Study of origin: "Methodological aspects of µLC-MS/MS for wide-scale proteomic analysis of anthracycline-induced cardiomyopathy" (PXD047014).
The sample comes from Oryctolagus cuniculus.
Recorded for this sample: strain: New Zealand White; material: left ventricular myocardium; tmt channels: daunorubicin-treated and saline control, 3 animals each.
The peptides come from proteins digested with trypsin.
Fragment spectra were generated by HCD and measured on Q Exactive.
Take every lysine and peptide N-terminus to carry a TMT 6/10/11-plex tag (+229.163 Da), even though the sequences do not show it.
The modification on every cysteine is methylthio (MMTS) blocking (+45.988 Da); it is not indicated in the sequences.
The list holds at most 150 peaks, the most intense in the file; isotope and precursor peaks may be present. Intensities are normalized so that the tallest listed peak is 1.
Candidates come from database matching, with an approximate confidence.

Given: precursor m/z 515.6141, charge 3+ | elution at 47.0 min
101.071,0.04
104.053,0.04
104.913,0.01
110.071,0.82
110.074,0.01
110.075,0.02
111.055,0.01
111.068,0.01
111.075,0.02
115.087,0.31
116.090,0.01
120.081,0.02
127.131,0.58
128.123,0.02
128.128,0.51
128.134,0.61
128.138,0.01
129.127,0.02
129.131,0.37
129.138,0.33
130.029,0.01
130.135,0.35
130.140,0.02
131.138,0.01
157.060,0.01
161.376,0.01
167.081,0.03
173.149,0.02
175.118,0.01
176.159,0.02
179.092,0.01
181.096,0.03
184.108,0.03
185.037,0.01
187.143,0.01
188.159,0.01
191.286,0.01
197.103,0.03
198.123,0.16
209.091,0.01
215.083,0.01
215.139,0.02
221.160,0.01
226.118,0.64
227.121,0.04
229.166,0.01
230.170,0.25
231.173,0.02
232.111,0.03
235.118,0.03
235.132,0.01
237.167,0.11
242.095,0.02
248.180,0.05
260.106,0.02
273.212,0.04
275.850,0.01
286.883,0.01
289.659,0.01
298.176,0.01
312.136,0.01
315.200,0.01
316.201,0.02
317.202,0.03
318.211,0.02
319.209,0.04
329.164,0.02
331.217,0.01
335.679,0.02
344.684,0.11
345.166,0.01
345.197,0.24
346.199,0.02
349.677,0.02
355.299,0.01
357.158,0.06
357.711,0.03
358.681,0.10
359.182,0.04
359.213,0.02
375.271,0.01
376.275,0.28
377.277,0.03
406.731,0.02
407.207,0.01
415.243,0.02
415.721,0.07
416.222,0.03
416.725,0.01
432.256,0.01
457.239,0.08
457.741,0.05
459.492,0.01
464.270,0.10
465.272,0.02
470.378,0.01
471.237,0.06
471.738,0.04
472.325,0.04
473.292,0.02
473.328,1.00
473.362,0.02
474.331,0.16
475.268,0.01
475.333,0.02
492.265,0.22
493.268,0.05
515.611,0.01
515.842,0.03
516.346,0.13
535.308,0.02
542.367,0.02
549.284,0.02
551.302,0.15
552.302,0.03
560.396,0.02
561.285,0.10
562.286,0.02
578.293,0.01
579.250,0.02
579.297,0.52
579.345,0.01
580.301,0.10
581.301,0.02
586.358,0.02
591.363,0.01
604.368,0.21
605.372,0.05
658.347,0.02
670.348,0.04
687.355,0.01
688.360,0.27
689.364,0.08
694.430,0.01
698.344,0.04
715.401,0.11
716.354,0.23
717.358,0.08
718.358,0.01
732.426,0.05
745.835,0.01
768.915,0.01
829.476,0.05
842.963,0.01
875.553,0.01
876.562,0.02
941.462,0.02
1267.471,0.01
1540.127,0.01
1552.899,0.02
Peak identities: y2 = 473.328 | imm(H) = 110.071 | int. PQ = 226.118 | reporter ion = 128.134 | reporter ion = 127.131 | b3 = 579.297 | reporter ion = 128.128 | reporter ion = 129.131 | reporter ion = 130.135 | reporter ion = 129.138 | y1 = 376.275 | a4 = 688.360 | whole tag = 230.170 | b1 = 345.197 | b4 = 716.354 | b2 = 492.265 | y3 = 604.368 | y2 iso1 = 474.331 | int. PQ-CO = 198.123 | a3 = 551.302 | y2^2 = 237.167 | y4-NH3 = 715.401 | b3 iso1 = 580.301 | a2 = 464.270 | b3-H2O = 561.285 | b4^2 = 358.681 | b4 iso1 = 717.358 | a4 iso1 = 689.364 | b6^2 = 471.237 | int. PQM = 357.158 | b2 iso1 = 493.268 | y4 = 732.426 | y3 iso1 = 605.372 | y5 = 829.476 | b4^2 iso1 = 359.182 | imm(Q) = 101.071 | b4-H2O = 698.344 | b6^2 iso1 = 471.738 | int. PQ iso1 = 227.121 | imm(M) = 104.053 | a3 iso1 = 552.302 | int. QM-CO = 232.111 | a1 = 317.202 | int. HP = 235.118 | y1 iso1 = 377.277 | a2 iso1 = 465.272 | reporter ion = 129.127 | reporter ion = 128.123 | b3 iso2 = 581.301 | b4-H2O^2 = 349.677 | b3-H2O iso1 = 562.286 | y5^2 = 415.243 | y2 iso2 = 475.333 | imm(F) = 120.081 | int. QM = 260.106 | reporter ion = 130.140 | y5-NH3^2 = 406.731 | b6 = 941.462 | whole tag iso1 = 231.173 | b1 iso1 = 346.199 | y3-H2O = 586.358 | b4 iso2 = 718.358 | precursor^3 = 515.611 | reporter ion = 131.138 | b5^2 = 407.207 | reporter ion = 128.138
Likeliest peptide: DFSHPQMPK [0.99]
Modifications: only the fixed ones
Monoisotopic mass: 1543.8223 Da
Mass error: -1.2 ppm
Intensity explained: 82%
Bond coverage: 8 of 8
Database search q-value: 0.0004
Protein match: T-complex protein 1 subunit epsilon (CCT5, G1TMS5)
Residues: 233-241
Measured neutral mass: 1543.820 Da
Residues whose order the peaks leave open: none